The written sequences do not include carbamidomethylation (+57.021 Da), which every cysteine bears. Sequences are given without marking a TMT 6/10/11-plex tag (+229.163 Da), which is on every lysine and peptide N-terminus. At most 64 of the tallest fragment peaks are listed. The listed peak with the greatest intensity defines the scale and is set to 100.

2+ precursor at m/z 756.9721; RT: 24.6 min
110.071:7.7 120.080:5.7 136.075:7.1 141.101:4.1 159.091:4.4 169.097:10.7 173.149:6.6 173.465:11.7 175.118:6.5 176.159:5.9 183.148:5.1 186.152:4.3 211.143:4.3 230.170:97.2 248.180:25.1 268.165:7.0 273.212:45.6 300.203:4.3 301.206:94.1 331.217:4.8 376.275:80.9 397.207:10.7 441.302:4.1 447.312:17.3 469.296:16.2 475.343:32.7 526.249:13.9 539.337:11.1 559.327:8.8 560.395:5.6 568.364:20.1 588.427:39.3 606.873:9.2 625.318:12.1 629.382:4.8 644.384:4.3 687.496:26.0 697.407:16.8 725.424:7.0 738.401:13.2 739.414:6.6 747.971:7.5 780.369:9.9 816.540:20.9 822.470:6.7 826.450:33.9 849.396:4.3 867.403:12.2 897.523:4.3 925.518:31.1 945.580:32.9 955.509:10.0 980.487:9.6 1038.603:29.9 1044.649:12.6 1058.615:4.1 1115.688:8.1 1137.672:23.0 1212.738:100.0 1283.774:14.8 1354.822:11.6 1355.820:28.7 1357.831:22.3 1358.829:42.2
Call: APAVEEVLVK
Match confidence: very high
Not ruled out: none in contention
Mods: only the fixed ones | Calculated mass: 1511.9329 Da | Precursor error: -2.1 ppm | Bonds covered: 9 of 9 | From protein: glutaminase (CTHT_0037180, G0S7W0) | Location: 166-175 | Protein's organism: Chaetomium thermophilum | Observed mass: 1511.930 Da | Order taken from the database: none
Labelled peaks:
mz,ion
1212.74,y(9)
230.17,cleaved tag
301.21,b(1)
376.28,y(1)
273.21,a(1)
588.43,y(3)
826.45,b(6)
945.58,y(6)
475.34,y(2)
925.52,b(7)
1038.60,b(8)
687.50,y(4)
1137.67,b(9)
816.54,y(5)
568.36,b(4)
697.41,b(5)
469.30,b(3)
526.25,int(PAVEE)
1044.65,y(7)
625.32,int(PAVEEV)
397.21,int(PAVE)
169.10,int(PA)
606.87,y(9)^2
1115.69,y(8)
747.97,p-H2O^2
268.17,int(PAV)
897.52,a(7)
441.30,a(3)
141.10,int(PA-CO)

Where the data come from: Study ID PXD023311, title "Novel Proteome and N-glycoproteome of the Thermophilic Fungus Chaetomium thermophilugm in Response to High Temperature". The sample is from Thermochaetoides thermophila. Experimental condition: strain: CGMCC 3.17990; material: mycelium; medium: CCM medium; time: 3 days growth; temperature: 30, 50 and 55 °C mixed in one TMT set; fraction: 18. Digest: trypsin. The measurements used Q Exactive Plus as the mass spectrometer and HCD for fragmentation.